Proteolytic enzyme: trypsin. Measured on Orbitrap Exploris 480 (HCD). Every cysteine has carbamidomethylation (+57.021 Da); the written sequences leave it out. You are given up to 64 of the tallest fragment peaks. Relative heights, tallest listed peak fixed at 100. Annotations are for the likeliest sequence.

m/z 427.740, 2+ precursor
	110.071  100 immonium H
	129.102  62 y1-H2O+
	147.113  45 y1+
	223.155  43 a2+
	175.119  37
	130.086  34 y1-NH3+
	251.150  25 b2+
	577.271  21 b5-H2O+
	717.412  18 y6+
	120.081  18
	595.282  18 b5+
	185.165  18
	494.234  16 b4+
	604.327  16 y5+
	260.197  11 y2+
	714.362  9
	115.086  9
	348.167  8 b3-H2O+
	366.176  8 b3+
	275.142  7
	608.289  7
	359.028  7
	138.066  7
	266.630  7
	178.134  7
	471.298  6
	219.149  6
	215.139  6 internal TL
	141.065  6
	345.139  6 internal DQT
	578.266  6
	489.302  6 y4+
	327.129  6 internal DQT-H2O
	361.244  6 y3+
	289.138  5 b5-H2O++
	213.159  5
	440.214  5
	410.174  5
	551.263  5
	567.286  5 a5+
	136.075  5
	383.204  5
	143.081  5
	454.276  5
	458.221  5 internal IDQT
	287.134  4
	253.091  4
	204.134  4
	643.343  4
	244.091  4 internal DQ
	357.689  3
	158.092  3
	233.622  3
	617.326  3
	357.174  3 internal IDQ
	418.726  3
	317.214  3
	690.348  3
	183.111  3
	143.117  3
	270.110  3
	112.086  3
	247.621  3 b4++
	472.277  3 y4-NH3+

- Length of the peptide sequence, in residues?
  Peptide length = 7 residues.

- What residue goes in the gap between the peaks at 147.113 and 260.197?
  Between the peaks lies a gap of 113.084, matching leucine or isoleucine (L/I), for which the residue mass is 113.084.

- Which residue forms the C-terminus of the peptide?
  K, that is, lysine.

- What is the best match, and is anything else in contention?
  HIDQTLK, 0.99

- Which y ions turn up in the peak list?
  y1, y2, y3, y4, y5 and y6.

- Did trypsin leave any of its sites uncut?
  No.

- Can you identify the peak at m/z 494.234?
  Peak at m/z 494.234, assigned b4+: the first 4 residues (HIDQ), charge 1+.